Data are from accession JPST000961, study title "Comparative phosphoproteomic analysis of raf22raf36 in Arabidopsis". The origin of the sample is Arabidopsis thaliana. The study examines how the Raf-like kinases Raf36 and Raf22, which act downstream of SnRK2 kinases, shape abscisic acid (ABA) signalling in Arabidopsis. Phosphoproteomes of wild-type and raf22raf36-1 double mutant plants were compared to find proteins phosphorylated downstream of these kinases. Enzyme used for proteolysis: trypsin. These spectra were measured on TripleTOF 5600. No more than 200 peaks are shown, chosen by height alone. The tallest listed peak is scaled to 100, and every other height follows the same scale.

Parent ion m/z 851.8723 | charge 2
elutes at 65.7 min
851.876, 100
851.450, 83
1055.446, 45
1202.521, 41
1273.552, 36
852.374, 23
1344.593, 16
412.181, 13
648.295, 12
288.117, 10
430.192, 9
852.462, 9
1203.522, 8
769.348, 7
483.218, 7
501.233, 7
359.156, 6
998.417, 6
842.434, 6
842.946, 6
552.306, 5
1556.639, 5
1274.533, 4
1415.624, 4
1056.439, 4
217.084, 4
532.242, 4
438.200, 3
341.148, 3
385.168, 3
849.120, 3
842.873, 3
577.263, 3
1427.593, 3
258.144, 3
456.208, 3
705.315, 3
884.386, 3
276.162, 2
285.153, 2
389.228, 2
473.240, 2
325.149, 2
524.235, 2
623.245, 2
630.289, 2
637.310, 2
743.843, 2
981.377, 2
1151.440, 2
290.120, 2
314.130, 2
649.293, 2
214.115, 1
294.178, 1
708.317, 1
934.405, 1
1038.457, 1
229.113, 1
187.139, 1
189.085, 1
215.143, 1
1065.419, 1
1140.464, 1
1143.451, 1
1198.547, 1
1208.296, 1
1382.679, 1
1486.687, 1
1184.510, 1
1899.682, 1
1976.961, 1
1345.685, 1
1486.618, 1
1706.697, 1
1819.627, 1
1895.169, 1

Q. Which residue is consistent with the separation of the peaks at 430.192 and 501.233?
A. The interval measures 71.041 and matches alanine (A), residue mass 71.037.

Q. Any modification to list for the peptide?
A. Yes, the peptide has carbamidomethylation on C12.

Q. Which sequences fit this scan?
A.
1) SEAAAAFGNDGC(cam)YLEK (99%)

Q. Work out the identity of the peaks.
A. 851.876: precursor²⁺; 1055.446: y_9; 1202.521: y_10; 1273.552: y_11; 852.374: precursor²⁺ iso1; 1344.593: y_12; 412.181: b_5-H2O; 648.295: b_7; 288.117: b_3; 430.192: b_5; 1203.522: y_10 iso1; 769.348: y_6; 483.218: b_6-H2O; 501.233: b_6; 359.156: b_4; 998.417: y_8; 552.306: y_4; 1556.639: b_15; 1415.624: y_13; 217.084: b_2; 341.148: b_4-H2O; 842.873: precursor-H2O²⁺; 1427.593: b_14; 258.144: y_2-H2O; 705.315: b_8; 884.386: y_7; 630.289: b_7-H2O; 743.843: y_14²⁺; 1151.440: b_12; 649.293: b_7 iso1; 708.317: y_13²⁺; 934.405: b_10; 189.085: a_2; 1486.687: y_14; 1184.510: y_10-H2O

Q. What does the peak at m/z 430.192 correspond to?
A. m/z 430.192 is b_5: the first 5 residues (SEAAA), charge 1+.

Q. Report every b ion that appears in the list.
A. b2, b3, b4, b5, b6, b7, b8, b10, b12, b14 and b15.